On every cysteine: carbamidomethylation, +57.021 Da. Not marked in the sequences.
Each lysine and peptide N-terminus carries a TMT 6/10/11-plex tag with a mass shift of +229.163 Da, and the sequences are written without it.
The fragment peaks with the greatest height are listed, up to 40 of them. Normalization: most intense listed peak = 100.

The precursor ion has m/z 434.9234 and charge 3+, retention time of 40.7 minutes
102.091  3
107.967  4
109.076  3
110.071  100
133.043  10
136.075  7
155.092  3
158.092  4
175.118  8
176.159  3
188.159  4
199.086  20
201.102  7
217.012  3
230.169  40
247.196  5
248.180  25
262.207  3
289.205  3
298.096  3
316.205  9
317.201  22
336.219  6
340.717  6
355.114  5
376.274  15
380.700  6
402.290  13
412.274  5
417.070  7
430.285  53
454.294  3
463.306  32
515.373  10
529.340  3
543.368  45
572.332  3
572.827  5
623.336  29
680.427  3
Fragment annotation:
- y1 +K, 376.274
- y2 +S, 463.306
- y3 +C, 623.336
- y4^2 +H, 380.700
- b1 +S, 317.201
- b2 +I, 430.285
- b3 +I, 543.368
- b4 +H, 680.427
- b4^2, 340.717
- b2-H2O, 412.274
- a1, 289.205
- a2, 402.290
- a3, 515.373
- int. HC, 298.096
- H immonium, 110.071
- C(cam) immonium, 133.043
- intact tag, 230.169
Match: SIIHCSK, probability 99%
Molecular formula: C51[13C]8H101N13[15N]2O15S
Calculated mass: 1301.7531 Da
Precursor error: -3.7 ppm
Share of listed intensity explained: 73%
Bond coverage: 6 of 6
Neutral mass: 1301.748 Da
Order taken from the database: none

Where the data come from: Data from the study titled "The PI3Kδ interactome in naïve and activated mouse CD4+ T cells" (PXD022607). Biological source: Mus musculus. Streptavidin pull-down of p110δ-AviTag or control from lysates; in-gel trypsin digestion; TMT10plex labelling; high-pH reversed-phase fractionation; nLC-MS/MS on Q Exactive Plus with HCD. The sample: material: CD4+ T cell blasts; extract: streptavidin affinity purification; mixed: p110δ-AviTag vs control pull-down, unstimulated vs TCR-stimulated. Proteolytic enzyme: trypsin. The instrument was Q Exactive Plus, and the fragmentation method was HCD.